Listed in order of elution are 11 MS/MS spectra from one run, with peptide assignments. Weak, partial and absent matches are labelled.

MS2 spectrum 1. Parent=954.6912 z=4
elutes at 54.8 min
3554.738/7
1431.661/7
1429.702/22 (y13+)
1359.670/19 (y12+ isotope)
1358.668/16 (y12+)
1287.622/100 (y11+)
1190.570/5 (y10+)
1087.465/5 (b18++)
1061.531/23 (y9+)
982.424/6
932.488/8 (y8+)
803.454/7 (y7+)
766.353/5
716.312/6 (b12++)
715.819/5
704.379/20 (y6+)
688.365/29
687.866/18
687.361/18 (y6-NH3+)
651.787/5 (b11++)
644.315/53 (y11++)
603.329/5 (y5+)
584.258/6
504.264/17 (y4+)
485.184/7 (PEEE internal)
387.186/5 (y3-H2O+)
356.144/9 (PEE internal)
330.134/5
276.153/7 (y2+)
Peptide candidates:
1. EQ(deam)VKEEEQTAEELEQEQDNVAAPEEEVTVVEEK | 0.25
2. EQVKEEEQ(deam)TAEELEQEQDNVAAPEEEVTVVEEK | 0.25
3. EQVKEEEQTAEELEQEQDN(deam)VAAPEEEVTVVEEK | 0.20
4. EQVKEEEQTAEELEQEQDNVAAPEEEVTVVEEK as its M+1 isotope | 0.05
5. something else | 0.25

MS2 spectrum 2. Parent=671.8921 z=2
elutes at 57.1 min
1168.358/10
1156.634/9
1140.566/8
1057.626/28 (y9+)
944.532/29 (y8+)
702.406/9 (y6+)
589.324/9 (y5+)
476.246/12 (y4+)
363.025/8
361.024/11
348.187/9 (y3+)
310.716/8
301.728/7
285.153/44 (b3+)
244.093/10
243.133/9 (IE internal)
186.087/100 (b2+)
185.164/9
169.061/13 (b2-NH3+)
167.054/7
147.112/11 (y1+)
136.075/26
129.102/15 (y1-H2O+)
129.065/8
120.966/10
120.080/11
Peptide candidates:
1. GQVIEILLQSNK as its M+1 isotope | 0.99
Calculated monoisotopic mass: 1340.7664 Da; Taxon: Saccharomyces cerevisiae

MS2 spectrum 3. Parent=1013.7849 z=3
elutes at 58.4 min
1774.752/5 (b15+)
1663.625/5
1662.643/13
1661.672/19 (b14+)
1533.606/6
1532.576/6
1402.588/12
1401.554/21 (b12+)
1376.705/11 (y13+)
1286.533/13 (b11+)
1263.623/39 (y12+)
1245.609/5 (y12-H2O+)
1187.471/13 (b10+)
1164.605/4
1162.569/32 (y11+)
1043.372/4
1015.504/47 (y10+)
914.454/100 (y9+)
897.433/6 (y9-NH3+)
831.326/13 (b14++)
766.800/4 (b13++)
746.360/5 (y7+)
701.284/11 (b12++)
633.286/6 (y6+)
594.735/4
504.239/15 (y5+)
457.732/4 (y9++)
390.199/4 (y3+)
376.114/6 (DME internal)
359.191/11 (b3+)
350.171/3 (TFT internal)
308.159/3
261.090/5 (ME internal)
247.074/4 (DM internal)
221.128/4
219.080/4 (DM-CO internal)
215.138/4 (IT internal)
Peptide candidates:
1. KETPNDEDEEVDMEITFTPALEGGNEK as its M+2 isotope | 0.99
Calculated monoisotopic mass: 3036.3394 Da; Taxon: Saccharomyces cerevisiae

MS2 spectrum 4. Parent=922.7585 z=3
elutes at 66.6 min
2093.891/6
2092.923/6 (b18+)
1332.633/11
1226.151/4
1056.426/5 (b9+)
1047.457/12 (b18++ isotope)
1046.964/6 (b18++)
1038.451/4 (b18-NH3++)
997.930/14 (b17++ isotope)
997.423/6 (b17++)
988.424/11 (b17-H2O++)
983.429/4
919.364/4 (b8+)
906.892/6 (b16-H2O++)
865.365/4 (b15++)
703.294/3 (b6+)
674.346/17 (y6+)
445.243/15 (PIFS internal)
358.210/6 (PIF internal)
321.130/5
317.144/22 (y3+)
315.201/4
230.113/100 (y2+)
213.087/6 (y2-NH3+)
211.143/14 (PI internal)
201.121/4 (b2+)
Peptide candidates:
1. SIYHSDTDHPIFDNSTYVPIFSPN | 0.90
Calculated monoisotopic mass: 2765.2609 Da; Taxon: Saccharomyces cerevisiae

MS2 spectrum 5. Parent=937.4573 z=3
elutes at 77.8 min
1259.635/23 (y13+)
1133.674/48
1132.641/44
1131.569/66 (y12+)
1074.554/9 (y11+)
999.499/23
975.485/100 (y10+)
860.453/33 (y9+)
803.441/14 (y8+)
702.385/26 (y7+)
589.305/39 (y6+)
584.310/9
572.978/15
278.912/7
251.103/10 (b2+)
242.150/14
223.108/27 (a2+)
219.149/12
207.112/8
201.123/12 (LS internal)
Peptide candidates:
1. SYYGENTLYLLSFQGVN(deam)GTLGGNSVR | 0.90
Calculated monoisotopic mass: 2809.3559 Da; Taxon: Saccharomyces cerevisiae

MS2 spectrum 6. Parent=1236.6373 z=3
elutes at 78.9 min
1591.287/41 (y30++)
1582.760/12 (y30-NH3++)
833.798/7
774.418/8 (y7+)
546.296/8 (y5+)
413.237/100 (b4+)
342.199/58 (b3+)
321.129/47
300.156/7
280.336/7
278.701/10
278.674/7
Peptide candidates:
1. DLIAIPNSELNALLAEQQDEEGKGGVIDLDNSVAR as its M+1 isotope | 0.60
2. something else | 0.40

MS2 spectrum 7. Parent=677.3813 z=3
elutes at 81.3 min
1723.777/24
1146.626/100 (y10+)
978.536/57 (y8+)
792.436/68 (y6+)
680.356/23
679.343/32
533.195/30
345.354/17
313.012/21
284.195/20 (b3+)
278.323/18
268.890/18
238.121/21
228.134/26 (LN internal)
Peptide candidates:
1. GLIMLNLQPASVINNYLR as its M+1 isotope | 0.90
Calculated monoisotopic mass: 2028.1190 Da; Taxon: Saccharomyces cerevisiae

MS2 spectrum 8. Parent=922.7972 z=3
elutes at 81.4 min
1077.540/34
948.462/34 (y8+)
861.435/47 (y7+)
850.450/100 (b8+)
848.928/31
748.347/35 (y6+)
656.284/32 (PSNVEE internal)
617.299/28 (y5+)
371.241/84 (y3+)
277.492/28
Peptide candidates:
1. KAMFSATIPSNVEEIAQSIMMDPVR as its M+1 isotope | 0.90
Calculated monoisotopic mass: 2764.3598 Da; Taxon: Saccharomyces cerevisiae

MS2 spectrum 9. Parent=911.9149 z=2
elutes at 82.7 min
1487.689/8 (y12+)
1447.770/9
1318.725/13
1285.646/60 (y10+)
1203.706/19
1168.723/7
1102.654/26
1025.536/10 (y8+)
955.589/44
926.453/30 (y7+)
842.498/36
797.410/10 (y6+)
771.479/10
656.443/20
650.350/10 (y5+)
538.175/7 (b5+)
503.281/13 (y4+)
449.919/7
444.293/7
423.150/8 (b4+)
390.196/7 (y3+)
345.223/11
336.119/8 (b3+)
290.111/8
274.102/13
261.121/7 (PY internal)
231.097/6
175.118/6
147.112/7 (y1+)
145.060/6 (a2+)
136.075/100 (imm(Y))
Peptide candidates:
1. N(deam)GYSDPYVEFFLNEK | 0.95
Calculated monoisotopic mass: 1821.8097 Da; Taxon: Saccharomyces cerevisiae

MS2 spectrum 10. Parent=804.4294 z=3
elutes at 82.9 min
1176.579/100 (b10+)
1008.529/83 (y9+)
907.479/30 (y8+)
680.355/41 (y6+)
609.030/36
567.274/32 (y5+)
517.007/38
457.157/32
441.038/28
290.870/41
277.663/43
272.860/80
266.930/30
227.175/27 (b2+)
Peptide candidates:
1. LIEKGLDDYELITNLIDAAYK as its M+1 isotope | 0.90
Calculated monoisotopic mass: 2409.2679 Da; Taxon: Saccharomyces cerevisiae

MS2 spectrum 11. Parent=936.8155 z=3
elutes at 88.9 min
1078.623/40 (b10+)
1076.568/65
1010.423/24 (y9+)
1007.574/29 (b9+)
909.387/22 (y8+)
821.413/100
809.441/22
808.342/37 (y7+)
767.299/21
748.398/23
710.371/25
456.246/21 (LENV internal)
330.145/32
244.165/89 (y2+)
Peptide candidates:
1. ILENVPELVAPYSIFLTTN(deam)GNYDPK | 0.70
2. ILENVPELVAPYSIFLTTNGN(deam)YDPK | 0.15
3. something else | 0.15
Same sequence; the site is what is uncertain.
Taxon: Saccharomyces cerevisiae

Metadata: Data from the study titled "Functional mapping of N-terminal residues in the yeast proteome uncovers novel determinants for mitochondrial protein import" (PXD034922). Sample species: Saccharomyces cerevisiae. IgG affinity purification of protein A-tagged NAT subunits with ribosomes; overnight trypsin digestion; nanoLC C18 50 cm column, 98 min gradient; Q Exactive Plus, positive mode, Top20 data-dependent HCD. Proteins were cut into peptides with trypsin. The fragments were produced by HCD.